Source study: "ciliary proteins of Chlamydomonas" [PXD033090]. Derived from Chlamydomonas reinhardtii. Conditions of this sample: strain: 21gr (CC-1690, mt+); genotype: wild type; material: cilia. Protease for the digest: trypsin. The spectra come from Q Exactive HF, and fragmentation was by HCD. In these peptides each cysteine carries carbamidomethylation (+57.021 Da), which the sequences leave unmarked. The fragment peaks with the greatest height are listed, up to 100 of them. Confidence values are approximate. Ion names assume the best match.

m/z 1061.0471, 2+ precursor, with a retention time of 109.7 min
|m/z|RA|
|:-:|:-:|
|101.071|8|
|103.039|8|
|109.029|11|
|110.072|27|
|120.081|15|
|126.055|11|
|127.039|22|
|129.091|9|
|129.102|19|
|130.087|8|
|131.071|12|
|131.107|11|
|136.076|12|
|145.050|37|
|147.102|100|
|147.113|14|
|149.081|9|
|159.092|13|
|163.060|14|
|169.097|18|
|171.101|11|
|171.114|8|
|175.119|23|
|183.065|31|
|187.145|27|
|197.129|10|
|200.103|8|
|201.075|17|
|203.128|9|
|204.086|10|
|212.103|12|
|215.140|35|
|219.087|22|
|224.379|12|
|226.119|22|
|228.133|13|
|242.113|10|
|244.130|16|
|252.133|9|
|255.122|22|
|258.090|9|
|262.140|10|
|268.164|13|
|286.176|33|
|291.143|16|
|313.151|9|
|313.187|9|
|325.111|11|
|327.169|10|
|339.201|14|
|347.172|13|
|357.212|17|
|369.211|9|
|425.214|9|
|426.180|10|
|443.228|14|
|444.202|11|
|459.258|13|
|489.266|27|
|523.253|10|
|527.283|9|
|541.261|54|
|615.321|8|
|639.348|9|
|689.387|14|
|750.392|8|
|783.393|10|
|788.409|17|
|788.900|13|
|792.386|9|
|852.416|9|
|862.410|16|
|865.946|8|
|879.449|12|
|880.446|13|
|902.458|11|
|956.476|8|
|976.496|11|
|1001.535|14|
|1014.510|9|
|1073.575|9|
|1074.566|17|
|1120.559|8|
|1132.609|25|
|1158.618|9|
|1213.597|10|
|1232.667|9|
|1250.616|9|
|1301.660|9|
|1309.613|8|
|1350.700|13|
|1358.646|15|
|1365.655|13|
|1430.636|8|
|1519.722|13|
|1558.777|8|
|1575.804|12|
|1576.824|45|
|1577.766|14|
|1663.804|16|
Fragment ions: [(147.113, "y_1 +K"), (262.140, "y_2 +D"), (489.266, "y_4 +NL"), (689.387, "y_6 +TV"), (1132.609, "y_11"), (1575.804, "y_15"), (788.409, "y_15++"), (215.140, "b_2 +TL"), (286.176, "b_3 +A"), (357.212, "b_4 +A"), (129.102, "y_1-H2O"), (130.087, "y_1-NH3"), (244.130, "y_2-H2O"), (1558.777, "y_15-NH3"), (197.129, "b_2-H2O"), (268.164, "b_3-H2O"), (339.201, "b_4-H2O"), (527.283, "b_6-H2O"), (187.145, "a_2"), (228.133, "internal VAG")]
Best match: TLAATSPCSVAGTTLTVNLDK as its M+1 isotope
Estimated confidence: 85%
Close rivals: something else (prob. 15%)
PTMs: only the fixed ones | Theoretical neutral mass: 2119.0831 Da | Order not fixed by the main ion series: T1-L2, T5-S6, P7-V10, A11-L15, T16-V17, N18-L19